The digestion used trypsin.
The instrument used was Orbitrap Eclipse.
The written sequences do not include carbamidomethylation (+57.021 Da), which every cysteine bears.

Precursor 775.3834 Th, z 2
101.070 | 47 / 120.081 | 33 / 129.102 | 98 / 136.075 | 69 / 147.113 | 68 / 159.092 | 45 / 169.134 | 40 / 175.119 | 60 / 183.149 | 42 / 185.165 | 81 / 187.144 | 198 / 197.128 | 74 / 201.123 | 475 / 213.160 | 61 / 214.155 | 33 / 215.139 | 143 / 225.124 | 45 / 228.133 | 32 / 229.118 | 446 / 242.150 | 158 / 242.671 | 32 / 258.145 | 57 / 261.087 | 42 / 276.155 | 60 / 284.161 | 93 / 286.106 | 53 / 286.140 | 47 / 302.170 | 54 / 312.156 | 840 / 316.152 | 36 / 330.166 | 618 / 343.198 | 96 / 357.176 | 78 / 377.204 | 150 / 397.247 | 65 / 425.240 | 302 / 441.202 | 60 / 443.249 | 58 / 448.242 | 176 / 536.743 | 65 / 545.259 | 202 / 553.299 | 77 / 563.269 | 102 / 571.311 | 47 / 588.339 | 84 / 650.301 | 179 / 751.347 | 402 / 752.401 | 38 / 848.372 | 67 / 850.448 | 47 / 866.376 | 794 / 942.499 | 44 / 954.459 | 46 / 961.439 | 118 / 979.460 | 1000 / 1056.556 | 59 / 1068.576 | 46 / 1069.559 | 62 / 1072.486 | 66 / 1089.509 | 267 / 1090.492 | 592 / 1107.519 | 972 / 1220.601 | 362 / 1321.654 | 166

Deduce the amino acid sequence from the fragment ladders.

Precursor (2+) at m/z 775.3834: neutral mass 1548.752 Da.

From the C-terminus, the y series, with water plus one proton (19.018) as its origin:
y1 147.113: +128.095 = K
y2 276.155: +129.042 = E
y3 377.204: +101.049 = T
y4 448.242: +71.038 = A
y5 563.269: +115.027 = D
y6 650.301: +87.032 = S
y7 751.347: +101.046 = T
y8 866.376: +115.029 = D
y9 979.460: +113.084 = L/I
y10 1107.519: +128.059 = Q
y11 1220.601: +113.082 = L/I
y12 1321.654: +101.053 = T
Spacing between the final y ion and MH+: 228.11 = possibly D + L/I, or E + V, or M + P, or N + N (order not shown)

From a start of one proton (1.007), the b ions read from the N-terminal end:
b2 229.118: +228.111 = possibly D + L/I, or E + V, or M + P (order not shown)
b3 330.166: +101.048 = T
b4 443.249: +113.083 = L/I
b5 571.311: +128.062 = Q

Result: [228.111 Da]TLQLDTSDATEK, incomplete where a mass is shown. Any L could be I.

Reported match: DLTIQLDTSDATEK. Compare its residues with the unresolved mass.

DL weighs 228.111, for the gap of 228.111.
The whole peptide comes to 1548.752 Da, against 1548.752 measured.

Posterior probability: 99%
Assignments:
imm. Q	101.070
y1-H2O	129.102
y1	147.113
internal LT-CO	187.144
internal LT-H2O	197.128
a2	201.123
internal IQ-CO	214.155
internal LT	215.139
b2	229.118
internal IQ	242.150
y2-H2O	258.145
y2	276.155
a3	302.170
b3-H2O	312.156
b3	330.166
internal TIQ	343.198
internal QLD	357.176
y3	377.204
b4-H2O	425.240
b4	443.249
y4	448.242
y5-H2O	545.259
b5-H2O	553.299
y5	563.269
b5	571.311
y6	650.301
y7	751.347
y8-H2O	848.372
y8	866.376
y9	979.460
y10-H2O	1089.509
y10-NH3	1090.492
y10	1107.519
y11	1220.601
y12	1321.654